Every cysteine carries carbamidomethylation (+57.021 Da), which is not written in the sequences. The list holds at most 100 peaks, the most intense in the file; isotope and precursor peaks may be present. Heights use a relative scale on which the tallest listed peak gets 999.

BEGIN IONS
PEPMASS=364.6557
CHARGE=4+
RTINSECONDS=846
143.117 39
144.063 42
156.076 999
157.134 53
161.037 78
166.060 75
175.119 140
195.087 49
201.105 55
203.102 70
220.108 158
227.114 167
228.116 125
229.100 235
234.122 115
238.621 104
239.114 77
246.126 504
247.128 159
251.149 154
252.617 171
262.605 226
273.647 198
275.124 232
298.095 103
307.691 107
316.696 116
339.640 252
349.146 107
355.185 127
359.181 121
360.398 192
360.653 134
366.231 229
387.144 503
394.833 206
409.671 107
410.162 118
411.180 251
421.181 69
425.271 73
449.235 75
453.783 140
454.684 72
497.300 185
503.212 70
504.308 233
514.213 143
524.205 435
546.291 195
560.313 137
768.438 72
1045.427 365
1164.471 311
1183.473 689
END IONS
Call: CLHHTEGPHCAH
Match confidence: 0.99
Modified residues: only the fixed ones; Chemical formula: C59H86N22O18S2; Matched intensity: 54%; Bond coverage: 8 of 11; Taxon: Homo sapiens; Measured neutral mass: 1454.594 Da; Specificity: one end was not made by the enzyme; Order taken from the database: C1-L2, T5-E6, G7-P8
Matched peaks: y1 156.08 | y2 227.11 | y3 387.14 | y4 524.21 | y4(2+) 262.61 | y6(2+) 339.64 | y8(2+) 454.68 | y9 1045.43 | y9(3+) 349.15 | y10(3+) 394.83 | b3 411.18 | y9-H2O(2+) 514.21 | y10-H2O 1164.47 | a2 246.13 | precursor-NH3(4+) 360.40 | internal-HT 239.11 | internal-HH-CO 247.13 | internal-LH 251.15 | internal-HH 275.12 | internal-HC 298.10 | internal-EGPH 421.18

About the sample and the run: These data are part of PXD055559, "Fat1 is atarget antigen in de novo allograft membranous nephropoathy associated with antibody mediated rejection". Sample origin: Homo sapiens. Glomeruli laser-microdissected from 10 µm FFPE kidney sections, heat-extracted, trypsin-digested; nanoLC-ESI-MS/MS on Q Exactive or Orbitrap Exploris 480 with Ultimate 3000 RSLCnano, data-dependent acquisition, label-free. Sample details: material: kidney allograft glomeruli (laser-microdissected, FFPE). Digestion enzyme: trypsin.